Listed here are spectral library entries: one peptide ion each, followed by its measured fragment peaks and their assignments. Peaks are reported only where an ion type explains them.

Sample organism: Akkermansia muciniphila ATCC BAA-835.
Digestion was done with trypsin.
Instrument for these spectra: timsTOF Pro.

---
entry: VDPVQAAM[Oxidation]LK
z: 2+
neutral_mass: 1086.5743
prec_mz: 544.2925
productMz: [312.152,325.187,388.718,396.224,407.229,467.257,478.265,485.307,539.272,549.304,613.364,677.362,712.430,759.405,776.427,809.482,873.484,988.512,1087.579]
int: [3,5,1,3,3,3,8,3,2,27,9,49,8,2,16,6,100,16,7]
label: ["b3","int PVQ","y7^2+","int PVQA","y3","int PVQAA","y4","y5-CH4SO","b5","y5","y6-CH4SO","y6","y7-CH4SO","y7-NH3","y7","y8-CH4SO","y8","y9","p"]
Conf.: almost certain, 99%